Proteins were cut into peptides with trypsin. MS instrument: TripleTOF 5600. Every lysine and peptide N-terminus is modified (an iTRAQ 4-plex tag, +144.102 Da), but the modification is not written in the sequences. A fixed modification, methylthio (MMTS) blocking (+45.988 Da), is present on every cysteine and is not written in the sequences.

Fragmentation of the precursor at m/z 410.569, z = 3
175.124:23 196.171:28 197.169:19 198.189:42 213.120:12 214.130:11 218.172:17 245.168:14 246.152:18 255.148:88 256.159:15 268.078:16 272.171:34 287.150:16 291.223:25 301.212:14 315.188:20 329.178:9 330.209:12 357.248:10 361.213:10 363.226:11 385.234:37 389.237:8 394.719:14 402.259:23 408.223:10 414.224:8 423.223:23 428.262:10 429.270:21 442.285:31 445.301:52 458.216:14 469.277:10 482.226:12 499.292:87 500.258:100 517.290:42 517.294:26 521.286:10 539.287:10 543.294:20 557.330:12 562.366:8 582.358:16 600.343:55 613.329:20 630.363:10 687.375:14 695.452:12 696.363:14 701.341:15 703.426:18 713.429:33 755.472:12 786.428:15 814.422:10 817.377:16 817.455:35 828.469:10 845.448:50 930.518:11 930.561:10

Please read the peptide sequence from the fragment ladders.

Given a precursor m/z of 410.569 and a charge of 3+, the neutral mass equals 1228.685 Da.

y ladder, read from the C-terminal end, beginning with water plus a proton (19.018):
y2 272.171: +253.153 = a mass that would fit P + R
y4 442.285: +170.114 = a mass that would fit A + V, or G + L/I
y5 499.292: +57.007 = G
y6 600.343: +101.051 = T
y7 713.429: +113.086 = L/I
y8 828.469: +115.040 = D
How far from the last y ion to MH+? 401.22 = a mass that would fit A + W, after taking off the terminal +144.10

b ions in order from the N-terminus, measured from a proton (1.007):
b1 246.152: +245.145 = T with the terminal +144.10
b2 402.259: +156.107 = R
b3 517.290: +115.031 = D
b4 630.363: +113.073 = L/I
b? 845.448: +215.085 = a mass that would fit N + T, or Q + S
Beyond the last b ion, up to the whole peptide (MH+, less water): 366.23 = a gap of unknown composition

Joining the ladders at b 845.448 and y 442.285: 57.03 = G
Joining the ladders at b 845.448 and y 272.171: 113.08 = L/I

These steps get as far as TRDLTGGL[gap 253.153], leaving the gaps open. Mass does not tell L from I, so L stands for either.

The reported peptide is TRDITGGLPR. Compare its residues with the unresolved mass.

PR accounts for the 253.153 gap (calc. 253.154).
Its calculated mass is 1228.701 Da, and the precursor gives 1228.685.

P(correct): 99%
What each peak is: 500.26 = b3-NH3, 255.15 = y2-NH3, 499.29 = y5, 600.34 = y6, 845.45 = b7, 517.29 = b3, 385.23 = b2-NH3, 272.17 = y2, 713.43 = y7, 442.29 = y4, 402.26 = b2, 246.15 = b1, 394.72 = b6++, 630.36 = b4, 828.47 = y8, 329.18 = int. ITGG, 414.22 = b7-H2O++